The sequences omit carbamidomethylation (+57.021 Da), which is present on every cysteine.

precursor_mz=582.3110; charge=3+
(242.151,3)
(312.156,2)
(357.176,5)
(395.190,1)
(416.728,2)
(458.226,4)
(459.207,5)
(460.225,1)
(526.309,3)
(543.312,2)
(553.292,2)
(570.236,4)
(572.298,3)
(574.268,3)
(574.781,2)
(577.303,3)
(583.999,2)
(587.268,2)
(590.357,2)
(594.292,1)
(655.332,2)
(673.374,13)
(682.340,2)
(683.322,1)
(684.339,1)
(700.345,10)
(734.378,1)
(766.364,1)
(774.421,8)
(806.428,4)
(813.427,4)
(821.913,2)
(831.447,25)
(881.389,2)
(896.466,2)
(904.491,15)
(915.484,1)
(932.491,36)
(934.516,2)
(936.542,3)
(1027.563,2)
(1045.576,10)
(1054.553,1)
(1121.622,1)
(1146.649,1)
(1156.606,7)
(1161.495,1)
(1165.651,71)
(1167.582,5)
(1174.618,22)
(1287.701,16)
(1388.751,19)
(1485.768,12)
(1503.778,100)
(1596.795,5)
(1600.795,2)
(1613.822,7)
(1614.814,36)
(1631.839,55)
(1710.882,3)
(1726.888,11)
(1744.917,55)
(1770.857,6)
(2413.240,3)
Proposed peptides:
1) IQDTIEITGTFK[hydroxyisobutyryl]HR | 0.90
PTMs: hydroxyisobutyrylation on K12; Precursor error: -2.5 ppm; Share of listed intensity explained: 72%; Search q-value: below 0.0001; From protein: Long-chain fatty acid transport protein 2 (Slc27a2, O35488); Location: 561-574; Measured neutral mass: 1743.911 Da; Residues whose order the peaks leave open: K12-R14
Assigned peaks:
526.309,y3
673.374,y4
774.421,y5
831.447,y6
932.491,y7
1045.576,y8
1174.618,y9
1287.701,y10
1388.751,y11
1503.778,y12
1631.839,y13
242.151,b2
357.176,b3
458.226,b4
700.345,b6
813.427,b7
1027.563,y8-H2O
1156.606,y9-H2O
1485.768,y12-H2O
1613.822,y13-H2O
1614.814,y13-NH3
553.292,b5-H2O
682.340,b6-H2O
683.322,b6-NH3
896.466,b8-H2O
1744.917,parent
459.207,int DTIE

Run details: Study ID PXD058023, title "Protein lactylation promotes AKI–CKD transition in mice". Material from Mus musculus was analysed. Recorded for this sample: material: kidney. The digest was prepared with trypsin. The experiment used timsTOF Pro as its mass spectrometer. Processing: isotope clusters collapsed and converted to charge 1; other peaks left as measured.